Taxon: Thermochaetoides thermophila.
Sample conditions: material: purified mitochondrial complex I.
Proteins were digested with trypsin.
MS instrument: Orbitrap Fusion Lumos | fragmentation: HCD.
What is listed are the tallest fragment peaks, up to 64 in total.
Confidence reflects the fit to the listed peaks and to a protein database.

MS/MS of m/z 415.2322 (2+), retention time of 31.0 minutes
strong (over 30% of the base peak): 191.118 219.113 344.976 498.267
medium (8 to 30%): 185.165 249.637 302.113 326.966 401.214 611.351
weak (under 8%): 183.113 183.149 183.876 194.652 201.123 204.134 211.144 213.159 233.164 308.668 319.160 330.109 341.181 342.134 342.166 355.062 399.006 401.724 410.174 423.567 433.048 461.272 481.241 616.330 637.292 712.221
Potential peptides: {"AFLPPER": "90%"}
Theoretical neutral mass: 828.4494 Da
Matched intensity: 49%
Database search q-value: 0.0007
Source protein: Thiosulfate sulfurtransferase-like protein (CTHT_0048050, G0SAW7)
Position in protein: 275-281
Taxon: Chaetomium thermophilum
Residues the ladder does not order: A1-F2, P5-R7
Identified fragments: 183.149 internal LP-CO, 191.118 a2, 211.144 internal LP, 219.113 b2, 249.637 y4²⁺, 401.214 y3, 481.241 y4-NH3, 498.267 y4, 611.351 y5